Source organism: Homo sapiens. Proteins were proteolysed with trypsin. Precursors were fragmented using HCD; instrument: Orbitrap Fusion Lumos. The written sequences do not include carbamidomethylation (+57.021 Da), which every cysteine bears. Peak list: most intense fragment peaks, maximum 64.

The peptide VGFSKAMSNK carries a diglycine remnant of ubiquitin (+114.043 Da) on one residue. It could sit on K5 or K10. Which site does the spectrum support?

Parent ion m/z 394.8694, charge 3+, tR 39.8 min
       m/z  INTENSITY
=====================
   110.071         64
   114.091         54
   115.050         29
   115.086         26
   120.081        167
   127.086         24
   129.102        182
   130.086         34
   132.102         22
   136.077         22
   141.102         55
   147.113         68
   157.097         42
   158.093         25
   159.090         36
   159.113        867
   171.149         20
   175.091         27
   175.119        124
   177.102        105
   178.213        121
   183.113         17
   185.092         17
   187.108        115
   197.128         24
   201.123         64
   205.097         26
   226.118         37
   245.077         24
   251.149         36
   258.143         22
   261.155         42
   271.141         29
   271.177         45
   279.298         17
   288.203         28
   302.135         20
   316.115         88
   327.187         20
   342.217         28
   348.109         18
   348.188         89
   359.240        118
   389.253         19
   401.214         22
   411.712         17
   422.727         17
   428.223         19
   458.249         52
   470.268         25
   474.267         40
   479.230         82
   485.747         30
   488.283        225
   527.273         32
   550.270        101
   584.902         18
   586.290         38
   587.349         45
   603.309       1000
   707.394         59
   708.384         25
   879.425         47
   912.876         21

The peptide is VGFSK(gg)AMSNK, with the modification on K5. A modification at K5 accounts for y3 at 348.188, y4 at 479.230 and y5 at 550.270, whereas one at K10 does not.

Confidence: 99%
Identified fragments: 120.08 is imm F; 129.10 is a2; 130.09 is y1-NH3; 147.11 is y1; 157.10 is b2; 261.16 is y2; 348.19 is y3; 479.23 is y4; 550.27 is y5; 879.43 is y7